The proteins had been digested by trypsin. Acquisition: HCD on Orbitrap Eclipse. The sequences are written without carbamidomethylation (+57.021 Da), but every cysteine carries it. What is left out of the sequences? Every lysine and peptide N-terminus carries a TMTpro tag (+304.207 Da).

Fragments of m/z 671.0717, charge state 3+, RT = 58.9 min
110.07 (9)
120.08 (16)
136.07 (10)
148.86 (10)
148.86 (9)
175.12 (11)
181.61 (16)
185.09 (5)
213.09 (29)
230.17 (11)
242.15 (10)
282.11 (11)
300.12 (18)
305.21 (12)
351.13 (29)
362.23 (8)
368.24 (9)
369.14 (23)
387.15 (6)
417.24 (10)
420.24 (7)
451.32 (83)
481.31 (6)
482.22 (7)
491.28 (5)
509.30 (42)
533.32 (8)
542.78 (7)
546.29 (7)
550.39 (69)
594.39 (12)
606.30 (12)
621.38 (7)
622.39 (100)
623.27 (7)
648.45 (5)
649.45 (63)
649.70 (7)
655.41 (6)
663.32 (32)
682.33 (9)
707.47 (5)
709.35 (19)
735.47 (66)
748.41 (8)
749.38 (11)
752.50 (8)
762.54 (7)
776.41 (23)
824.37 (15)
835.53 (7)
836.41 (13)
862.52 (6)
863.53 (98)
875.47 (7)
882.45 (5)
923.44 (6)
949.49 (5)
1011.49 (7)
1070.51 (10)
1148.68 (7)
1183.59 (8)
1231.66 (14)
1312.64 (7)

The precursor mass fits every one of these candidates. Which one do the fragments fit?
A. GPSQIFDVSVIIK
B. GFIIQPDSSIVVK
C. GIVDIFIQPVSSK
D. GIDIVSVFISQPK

Choice B (GFIIQPDSSIVVK). Compare the matched b and y ions: 2 for A, 10 for B, 2 for C and 2 for D.

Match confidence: high, 99%
Peak labels:
622.39 b3
863.53 b5
451.32 y1
550.39 y2
735.47 b4
649.45 y3
509.30 b2
213.09 int. PD
300.12 int. PDS
120.08 imm(F)
1231.66 b9-H2O
594.39 a3
305.21 tag ion
282.11 int. PDS-H2O
242.15 int. IQ
362.23 b1
1148.68 y8
835.53 a5
762.54 y4
481.31 a2
387.15 int. PDSS
707.47 a4
185.09 int. PD-CO